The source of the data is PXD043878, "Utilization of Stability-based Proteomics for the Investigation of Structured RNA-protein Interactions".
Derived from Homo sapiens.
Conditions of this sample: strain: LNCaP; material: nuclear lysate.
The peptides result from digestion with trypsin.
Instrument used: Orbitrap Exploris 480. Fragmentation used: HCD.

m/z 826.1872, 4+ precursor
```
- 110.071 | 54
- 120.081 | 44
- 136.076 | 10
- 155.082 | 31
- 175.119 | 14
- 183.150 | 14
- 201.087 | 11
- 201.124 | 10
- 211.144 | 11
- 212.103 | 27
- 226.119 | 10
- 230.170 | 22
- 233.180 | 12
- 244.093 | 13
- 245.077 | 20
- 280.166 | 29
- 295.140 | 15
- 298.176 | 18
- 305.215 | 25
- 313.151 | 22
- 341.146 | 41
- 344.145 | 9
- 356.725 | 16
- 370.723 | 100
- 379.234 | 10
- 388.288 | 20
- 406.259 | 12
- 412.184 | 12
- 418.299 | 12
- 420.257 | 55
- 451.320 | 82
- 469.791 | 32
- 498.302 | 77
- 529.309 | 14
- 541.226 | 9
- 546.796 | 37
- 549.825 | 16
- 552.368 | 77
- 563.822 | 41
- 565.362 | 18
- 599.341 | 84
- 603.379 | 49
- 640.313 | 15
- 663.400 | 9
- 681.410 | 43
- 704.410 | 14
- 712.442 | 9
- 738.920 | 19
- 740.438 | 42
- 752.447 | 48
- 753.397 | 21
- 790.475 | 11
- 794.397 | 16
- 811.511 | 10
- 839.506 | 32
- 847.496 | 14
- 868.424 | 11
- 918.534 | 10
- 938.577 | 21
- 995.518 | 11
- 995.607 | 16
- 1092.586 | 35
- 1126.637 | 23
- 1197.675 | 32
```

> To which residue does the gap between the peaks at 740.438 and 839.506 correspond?
A difference of 99.068 is observed; it matches valine (V), residue mass 99.068.

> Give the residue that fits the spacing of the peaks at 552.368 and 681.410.
That is a gap of 129.042, so it matches glutamate (E) (residue mass 129.043).

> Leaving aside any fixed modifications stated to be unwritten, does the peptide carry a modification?
Yes (a TMTpro tag on the N-terminus and a TMTpro tag on K27).

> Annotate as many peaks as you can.
- 451.32: y1 +K[+304.2071]
- 552.37: y2 +T
- 681.41: y3 +E
- 752.45: y4 +A
- 1092.59: y8
- 546.80: y8^2
- 418.30: b1 +[+304.2071]-L
- 603.38: b3 +GQ
- 740.44: b4 +H
- 370.72: b4^2
- 839.51: b5 +V
- 420.26: b5^2
- 938.58: b6 +V
- 469.79: b6^2
- 498.30: b7^2 +G
- 1126.64: b8 +M
- 563.82: b8^2
- 1197.68: b9 +A
- 599.34: b9^2
- 704.41: b11^2 +PL
- 663.40: y3-H2O
- 738.92: b12-H2O^2
- 712.44: a4
- 811.51: a5
- 155.08: PG internal
- 183.15: PL-CO internal
- 201.09: EA internal
- 201.12: LS internal
- 211.14: PL internal
- 212.10: PGG internal
- 244.09: GGE internal
- 245.08: DE internal
- 280.17: PLS-H2O internal
- 298.18: PLS internal
- 341.15: EPGG internal
- 344.15: LDD internal
- 412.18: PGGEA internal
- 541.23: PGGEAE internal
- 110.07: imm. H
- 305.22: intact tag

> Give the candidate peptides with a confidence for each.
[+304.2071]-LGQHVVGMAPLSVGSLDDEPGGEAETK[+304.2071]
Chance of being right: 99%

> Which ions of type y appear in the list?
y1, y2, y3, y4 and y8.

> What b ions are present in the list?
b1, b3, b4, b5, b6, b7, b8, b9 and b11.

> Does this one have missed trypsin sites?
There are none.